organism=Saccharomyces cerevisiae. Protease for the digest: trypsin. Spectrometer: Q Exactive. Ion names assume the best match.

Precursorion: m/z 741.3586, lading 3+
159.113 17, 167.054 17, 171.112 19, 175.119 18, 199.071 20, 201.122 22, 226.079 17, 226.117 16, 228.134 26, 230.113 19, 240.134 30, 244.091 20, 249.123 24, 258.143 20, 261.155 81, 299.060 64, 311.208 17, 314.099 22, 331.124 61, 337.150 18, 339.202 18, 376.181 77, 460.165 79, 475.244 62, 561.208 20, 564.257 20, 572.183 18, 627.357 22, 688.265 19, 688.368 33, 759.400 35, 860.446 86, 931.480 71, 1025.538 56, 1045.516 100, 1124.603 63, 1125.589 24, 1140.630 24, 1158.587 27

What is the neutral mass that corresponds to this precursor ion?
By the relation M = (m/z − 1.00728) × 3, M is 2221.054 Da.

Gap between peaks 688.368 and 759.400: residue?
The difference is 71.032, which corresponds to alanine (A), residue mass 71.037.

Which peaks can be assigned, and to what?
261.155: y2, 376.181: y3, 475.244: y4, 688.368: y6, 759.400: y7, 860.446: y8, 931.480: y9, 1045.516: y10, 331.124: b3, 460.165: b4, 688.265: b6, 199.071: b2-18, 314.099: b3-17, 572.183: b5-17, 226.079: int(NE-18), 228.134: int(IN), 230.113: int(TQ), 244.091: int(NE), 249.123: int(FT)

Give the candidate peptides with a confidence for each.
(+42.01)-SSNEEVFTQINATANVVDNK [very strong, 99%]

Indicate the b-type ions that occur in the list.
b3, b4 and b6.

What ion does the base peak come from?
m/z 1045.516, ion y10, the last 10 residues (NATANVVDNK), charge 1+.